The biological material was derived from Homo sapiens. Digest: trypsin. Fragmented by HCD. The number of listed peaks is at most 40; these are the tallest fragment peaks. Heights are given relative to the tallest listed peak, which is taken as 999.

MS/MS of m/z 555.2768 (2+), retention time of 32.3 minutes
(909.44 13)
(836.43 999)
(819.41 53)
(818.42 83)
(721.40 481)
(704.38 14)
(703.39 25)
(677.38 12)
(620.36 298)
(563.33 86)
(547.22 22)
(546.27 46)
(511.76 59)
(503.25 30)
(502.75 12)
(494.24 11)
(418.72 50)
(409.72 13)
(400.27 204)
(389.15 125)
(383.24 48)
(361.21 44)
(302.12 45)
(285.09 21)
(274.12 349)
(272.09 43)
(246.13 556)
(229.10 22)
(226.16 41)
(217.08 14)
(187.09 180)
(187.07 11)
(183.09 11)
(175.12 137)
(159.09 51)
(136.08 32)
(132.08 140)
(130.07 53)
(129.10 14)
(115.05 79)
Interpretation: SWDTGYPKR [0.99]
Modified residues: none
Chemical formula: C50H72N14O15
Cleavages seen: 7 of 8
Taxon: Homo sapiens
Order not shown by the fragments: P7-K8
Annotated peaks:
(909.44 13) ?
(836.43 999) y7
(819.41 53) y7-NH3
(818.42 83) y7-H2O
(721.40 481) y6
(704.38 14) y6-NH3
(703.39 25) y6-H2O
(677.38 12) ?
(620.36 298) y5
(563.33 86) y4
(547.22 22) b5
(546.27 46) parent-H2O^2
(511.76 59) y8^2
(503.25 30) y8-NH3^2
(502.75 12) y8-H2O^2
(494.24 11) ?
(418.72 50) y7^2
(409.72 13) y7-H2O^2
(400.27 204) y3
(389.15 125) b3
(383.24 48) y3-NH3
(361.21 44) y6^2
(302.12 45) WD internal
(285.09 21) ?
(274.12 349) b2
(272.09 43) ?
(246.13 556) a2
(229.10 22) ?
(226.16 41) PK internal
(217.08 14) DT internal
(187.09 180) ?
(187.07 11) ?
(183.09 11) ?
(175.12 137) y1
(159.09 51) immonium W
(136.08 32) immonium Y
(132.08 140) ?
(130.07 53) ?
(129.10 14) ?
(115.05 79) ?